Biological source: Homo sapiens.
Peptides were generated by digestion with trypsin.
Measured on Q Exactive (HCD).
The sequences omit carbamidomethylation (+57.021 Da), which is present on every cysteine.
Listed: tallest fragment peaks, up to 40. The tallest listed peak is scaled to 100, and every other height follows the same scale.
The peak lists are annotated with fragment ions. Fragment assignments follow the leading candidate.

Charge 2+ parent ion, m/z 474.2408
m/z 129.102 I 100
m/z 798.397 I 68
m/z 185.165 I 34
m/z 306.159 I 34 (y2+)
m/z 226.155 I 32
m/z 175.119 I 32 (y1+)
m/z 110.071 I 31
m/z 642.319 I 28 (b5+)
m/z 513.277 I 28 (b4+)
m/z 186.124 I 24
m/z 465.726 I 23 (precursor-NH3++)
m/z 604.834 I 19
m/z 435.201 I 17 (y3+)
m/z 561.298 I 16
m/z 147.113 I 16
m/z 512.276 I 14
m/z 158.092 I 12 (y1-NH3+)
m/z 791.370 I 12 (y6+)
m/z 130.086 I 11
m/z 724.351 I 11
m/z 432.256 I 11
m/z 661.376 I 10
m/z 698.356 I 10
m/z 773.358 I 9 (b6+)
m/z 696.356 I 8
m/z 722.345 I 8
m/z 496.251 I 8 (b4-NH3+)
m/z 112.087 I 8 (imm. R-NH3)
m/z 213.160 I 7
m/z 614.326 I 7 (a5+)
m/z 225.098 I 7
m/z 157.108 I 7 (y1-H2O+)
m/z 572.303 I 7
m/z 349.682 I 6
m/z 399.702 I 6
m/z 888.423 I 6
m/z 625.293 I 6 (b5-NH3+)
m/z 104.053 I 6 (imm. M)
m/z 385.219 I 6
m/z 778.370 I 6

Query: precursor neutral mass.
M = (m/z − 1.00728) × 2 = 946.467 Da.

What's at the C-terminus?
R, arginine.

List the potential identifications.
RQLDEMR
Est. probability: 0.99
Other candidates: n/a